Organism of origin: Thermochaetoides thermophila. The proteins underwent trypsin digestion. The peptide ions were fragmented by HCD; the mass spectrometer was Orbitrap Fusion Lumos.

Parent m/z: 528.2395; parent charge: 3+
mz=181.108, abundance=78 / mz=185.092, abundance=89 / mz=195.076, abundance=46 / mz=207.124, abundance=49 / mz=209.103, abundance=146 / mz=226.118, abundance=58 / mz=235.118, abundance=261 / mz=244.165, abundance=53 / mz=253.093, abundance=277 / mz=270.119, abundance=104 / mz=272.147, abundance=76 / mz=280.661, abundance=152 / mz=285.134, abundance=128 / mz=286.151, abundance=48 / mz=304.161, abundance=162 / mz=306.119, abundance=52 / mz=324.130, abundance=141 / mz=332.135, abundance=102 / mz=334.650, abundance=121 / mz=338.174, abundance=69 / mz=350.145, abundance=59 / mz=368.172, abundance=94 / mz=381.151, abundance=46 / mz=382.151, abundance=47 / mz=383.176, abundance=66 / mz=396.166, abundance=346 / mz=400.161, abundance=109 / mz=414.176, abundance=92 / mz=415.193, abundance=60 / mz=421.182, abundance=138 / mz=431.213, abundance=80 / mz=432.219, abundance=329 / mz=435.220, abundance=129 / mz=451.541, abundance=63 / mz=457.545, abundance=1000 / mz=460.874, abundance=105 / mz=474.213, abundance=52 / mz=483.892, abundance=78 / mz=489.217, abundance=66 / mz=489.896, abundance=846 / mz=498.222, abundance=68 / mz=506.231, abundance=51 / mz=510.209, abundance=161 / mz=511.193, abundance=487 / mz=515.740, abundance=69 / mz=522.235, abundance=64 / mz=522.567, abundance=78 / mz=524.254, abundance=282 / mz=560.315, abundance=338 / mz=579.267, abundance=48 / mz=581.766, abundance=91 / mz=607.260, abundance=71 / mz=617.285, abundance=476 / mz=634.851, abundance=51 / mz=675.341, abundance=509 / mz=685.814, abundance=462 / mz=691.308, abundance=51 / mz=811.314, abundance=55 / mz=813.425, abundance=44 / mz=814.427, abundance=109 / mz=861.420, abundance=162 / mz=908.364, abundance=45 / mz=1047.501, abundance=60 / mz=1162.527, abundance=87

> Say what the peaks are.
internal HA-CO 181.108, a2 185.092, b2-H2O 195.076, internal PH-CO 207.124, internal HA 209.103, internal PH 235.118, y4-NH3²⁺ 272.147, y4²⁺ 280.661, y2-H2O 286.151, y2 304.161, internal HAD 324.130, b3-H2O 332.135, y5²⁺ 338.174, b3 350.145, y3-NH3 415.193, b4 421.182, y6²⁺ 431.213, y3 432.219, y10³⁺ 457.545, y11³⁺ 489.896, internal HADW 510.209, y7-NH3²⁺ 515.740, prec-H2O³⁺ 522.235, prec-NH3³⁺ 522.567, y7²⁺ 524.254, y4 560.315, y8²⁺ 581.766, internal PHADW 607.260, y9²⁺ 617.285, y5 675.341, y10²⁺ 685.814, y6 861.420, b7 908.364, y7 1047.501, y8 1162.527

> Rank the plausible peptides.
1. DPHADWWDKQER (high, 99%)